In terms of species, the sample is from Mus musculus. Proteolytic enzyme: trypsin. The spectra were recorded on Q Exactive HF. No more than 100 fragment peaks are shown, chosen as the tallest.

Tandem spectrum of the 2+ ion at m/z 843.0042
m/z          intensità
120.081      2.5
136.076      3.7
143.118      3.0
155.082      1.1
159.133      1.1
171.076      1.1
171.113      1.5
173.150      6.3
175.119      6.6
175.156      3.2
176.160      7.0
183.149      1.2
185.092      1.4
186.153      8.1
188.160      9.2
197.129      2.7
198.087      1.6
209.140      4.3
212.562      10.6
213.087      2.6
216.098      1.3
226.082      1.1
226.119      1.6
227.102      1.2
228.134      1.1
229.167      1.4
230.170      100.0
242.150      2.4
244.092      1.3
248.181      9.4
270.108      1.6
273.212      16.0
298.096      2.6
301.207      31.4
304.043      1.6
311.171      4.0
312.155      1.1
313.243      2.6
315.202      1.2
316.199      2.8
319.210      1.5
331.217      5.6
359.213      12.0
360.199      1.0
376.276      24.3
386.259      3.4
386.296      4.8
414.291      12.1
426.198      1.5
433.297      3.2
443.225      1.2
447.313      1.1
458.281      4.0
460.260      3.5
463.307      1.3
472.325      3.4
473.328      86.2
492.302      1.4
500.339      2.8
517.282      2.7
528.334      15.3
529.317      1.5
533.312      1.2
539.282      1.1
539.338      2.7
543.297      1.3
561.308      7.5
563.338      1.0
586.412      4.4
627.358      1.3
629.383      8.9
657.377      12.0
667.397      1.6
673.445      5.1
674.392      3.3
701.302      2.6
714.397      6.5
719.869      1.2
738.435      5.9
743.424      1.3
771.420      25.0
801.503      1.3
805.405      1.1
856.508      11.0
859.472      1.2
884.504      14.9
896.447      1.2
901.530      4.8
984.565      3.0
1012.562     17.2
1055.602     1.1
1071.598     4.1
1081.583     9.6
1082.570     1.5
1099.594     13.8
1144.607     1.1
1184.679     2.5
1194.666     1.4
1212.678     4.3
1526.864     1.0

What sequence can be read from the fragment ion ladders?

The precursor sits at m/z 843.0042 with charge 2+, so the neutral mass is 1683.994 Da.

Stepping through the y ions from the C-terminus, beginning from water plus a proton (19.018):
y1 376.276: +357.258 = K(+229.16)
y2 473.328: +97.052 = P
y3 586.412: +113.084 = L/I
y4 673.445: +87.033 = S
y5 801.503: +128.058 = Q
Final y -> MH+: 883.50 = an unassigned stretch

b ions read from the N-terminal end; the starting point is a proton (1.007):
b1 301.207: +300.200 = A with the terminal +229.16
b2 414.291: +113.084 = L/I
b3 528.334: +114.043 = N
b4 657.377: +129.043 = E
b5 714.397: +57.020 = G
b6 771.420: +57.023 = G
b7 884.504: +113.084 = L/I
b8 1012.562: +128.058 = Q
b9 1099.594: +87.032 = S
b10 1212.678: +113.084 = L/I
From the last b ion to the whole peptide (MH+, less water): 454.31 = tentatively K(+229.16) + P, order unknown

The spectrum is assigned to (+229.16)-ALNEGGLQSIPK(+229.16), calculated mass 1683.993 Da. Caveat: nothing in these steps tells L from I.

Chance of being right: 99%
Explained peaks:
230.170 → intact tag
473.328 → y2
301.207 → b1
771.420 → b6
376.276 → y1
1012.562 → b8
273.212 → a1
528.334 → b3
884.504 → b7
1099.594 → b9
414.291 → b2
657.377 → b4
856.508 → a7
1081.583 → b9-H2O
629.383 → a4
714.397 → b5
673.445 → y4
386.296 → a2
586.412 → y3
1212.678 → b10
1071.598 → a9
143.118 → int. GL-CO
984.565 → a8
500.339 → a3
1184.679 → a10
242.150 → int. LQ
198.087 → int. QS-H2O
1082.570 → b9-NH3
171.113 → int. GL
1194.666 → b10-H2O
627.358 → y10-H2O^2
216.098 → int. QS
801.503 → y5
244.092 → int. NE
743.424 → a6
226.082 → int. NE-H2O
228.134 → int. LN